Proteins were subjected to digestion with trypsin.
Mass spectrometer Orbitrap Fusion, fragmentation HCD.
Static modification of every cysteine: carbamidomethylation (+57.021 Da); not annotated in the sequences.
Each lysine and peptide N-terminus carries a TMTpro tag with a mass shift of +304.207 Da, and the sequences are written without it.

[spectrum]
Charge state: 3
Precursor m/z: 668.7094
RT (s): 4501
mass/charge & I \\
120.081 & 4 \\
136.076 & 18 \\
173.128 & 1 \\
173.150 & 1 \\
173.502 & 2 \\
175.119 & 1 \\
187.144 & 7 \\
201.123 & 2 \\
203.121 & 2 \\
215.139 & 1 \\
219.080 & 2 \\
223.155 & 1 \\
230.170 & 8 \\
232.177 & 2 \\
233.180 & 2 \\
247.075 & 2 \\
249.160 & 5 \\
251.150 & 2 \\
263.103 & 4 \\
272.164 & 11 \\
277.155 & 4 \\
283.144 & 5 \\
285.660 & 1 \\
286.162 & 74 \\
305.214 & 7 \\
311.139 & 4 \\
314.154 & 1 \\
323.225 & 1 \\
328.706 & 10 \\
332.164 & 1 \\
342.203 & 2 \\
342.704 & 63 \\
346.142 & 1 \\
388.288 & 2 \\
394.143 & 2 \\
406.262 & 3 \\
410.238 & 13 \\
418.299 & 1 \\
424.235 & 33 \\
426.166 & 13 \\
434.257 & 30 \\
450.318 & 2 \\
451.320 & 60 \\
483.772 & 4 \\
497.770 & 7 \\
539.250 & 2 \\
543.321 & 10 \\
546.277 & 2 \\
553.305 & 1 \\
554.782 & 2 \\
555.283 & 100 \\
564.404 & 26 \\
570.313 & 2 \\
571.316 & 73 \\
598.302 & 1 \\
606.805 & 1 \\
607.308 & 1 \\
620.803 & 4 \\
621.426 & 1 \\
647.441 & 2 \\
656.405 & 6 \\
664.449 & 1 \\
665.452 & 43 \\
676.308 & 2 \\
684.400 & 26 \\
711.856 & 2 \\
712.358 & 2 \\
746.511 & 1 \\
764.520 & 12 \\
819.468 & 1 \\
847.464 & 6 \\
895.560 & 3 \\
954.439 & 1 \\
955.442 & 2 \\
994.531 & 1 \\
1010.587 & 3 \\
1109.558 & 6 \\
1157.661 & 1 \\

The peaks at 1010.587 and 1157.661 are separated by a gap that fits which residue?
Gap: 147.074 | Match: phenylalanine (F) | Residue mass: 147.068

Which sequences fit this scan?
EHLYFDMVTIK
Match confidence: 99%

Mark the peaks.
120.081 [immonium F], 136.076 [immonium Y], 173.128 [int(VT-CO)], 187.144 [int(TI-CO)], 201.123 [int(VT)], 215.139 [int(TI)], 219.080 [int(DM-CO)], 223.155 [int(HL-CO)], 247.075 [int(DM)], 251.150 [int(HL)], 263.103 [int(FD)], 277.155 [b2-H2O²⁺], 283.144 [int(YF-CO)], 286.162 [b2²⁺], 305.214 [whole tag], 311.139 [int(YF)], 314.154 [int(MVT-H2O)], 332.164 [int(MVT)], 342.704 [b3²⁺], 346.142 [int(DMV)], 394.143 [int(FDM)], 406.262 [a1], 424.235 [b4²⁺], 426.166 [int(YFD)], 434.257 [b1], 451.320 [y1], 497.770 [b5²⁺], 539.250 [int(LYFD)], 543.321 [a2], 546.277 [b6-H2O²⁺], 553.305 [b2-H2O], 555.283 [b6²⁺], 564.404 [y2], 571.316 [b2], 620.803 [b7²⁺], 647.441 [y3-H2O], 656.405 [a3], 665.452 [y3], 684.400 [b3], 711.856 [b9-H2O²⁺], 712.358 [b9-H2O²⁺ iso1], 746.511 [y4-H2O], 764.520 [y4], 819.468 [a4], 847.464 [b4], 895.560 [y5], 994.531 [b5], 1010.587 [y6], 1109.558 [b6], 1157.661 [y7]

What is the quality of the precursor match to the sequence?
+0.8 ppm, based on a calculated m/z of 668.7088.